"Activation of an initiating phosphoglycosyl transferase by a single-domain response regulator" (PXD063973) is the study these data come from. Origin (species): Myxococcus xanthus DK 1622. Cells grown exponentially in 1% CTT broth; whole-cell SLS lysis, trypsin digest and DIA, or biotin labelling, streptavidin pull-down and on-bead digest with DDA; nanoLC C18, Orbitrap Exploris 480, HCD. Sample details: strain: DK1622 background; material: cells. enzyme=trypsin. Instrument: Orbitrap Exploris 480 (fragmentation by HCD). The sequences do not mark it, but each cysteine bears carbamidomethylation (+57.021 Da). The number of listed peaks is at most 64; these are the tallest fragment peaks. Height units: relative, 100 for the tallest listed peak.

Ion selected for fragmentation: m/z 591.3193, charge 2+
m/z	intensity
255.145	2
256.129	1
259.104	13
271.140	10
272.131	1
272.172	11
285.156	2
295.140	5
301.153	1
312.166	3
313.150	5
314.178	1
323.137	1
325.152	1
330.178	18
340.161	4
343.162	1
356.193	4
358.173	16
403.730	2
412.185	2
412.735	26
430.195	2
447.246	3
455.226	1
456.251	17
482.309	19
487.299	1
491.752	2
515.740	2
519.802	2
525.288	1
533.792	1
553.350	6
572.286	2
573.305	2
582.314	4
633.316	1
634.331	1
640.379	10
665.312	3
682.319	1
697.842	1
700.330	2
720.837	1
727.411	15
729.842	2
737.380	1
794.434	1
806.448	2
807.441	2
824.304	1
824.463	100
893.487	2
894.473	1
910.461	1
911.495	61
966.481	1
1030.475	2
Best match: GGGVSPSSAPIPR, probability 99%
Modifications: none
Calculated mass: 1180.6200 Da
Explained intensity: 84%
Cleavages seen: 7 of 12
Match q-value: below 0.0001
From protein: Serine/threonine protein kinase (MXAN_6570, Q1CY31)
Residues: 459-471
Organism: Myxococcus xanthus
Precursor neutral mass: 1180.624 Da
Fragment matches:
| m/z | ion |
|---|---|
| 272.17 | y2 |
| 482.31 | y4 |
| 553.35 | y5 |
| 640.38 | y6 |
| 727.41 | y7 |
| 824.46 | y8 |
| 412.74 | y8²⁺ |
| 911.50 | y9 |
| 456.25 | y9²⁺ |
| 271.14 | b4 |
| 358.17 | b5 |
| 455.23 | b6 |
| 700.33 | b9 |
| 910.46 | b11 |
| 255.15 | y2-NH3 |
| 806.45 | y8-H2O |
| 807.44 | y8-NH3 |
| 403.73 | y8-H2O²⁺ |
| 893.49 | y9-H2O |
| 894.47 | y9-NH3 |
| 447.25 | y9-H2O²⁺ |
| 525.29 | y11-H2O²⁺ |
| 340.16 | b5-H2O |
| 682.32 | b9-H2O |
| 330.18 | a5 |
| 582.31 | prec-H2O²⁺ |
| 256.13 | int. SAP |
| 301.15 | int. GGVS |
| 343.16 | int. PSSA |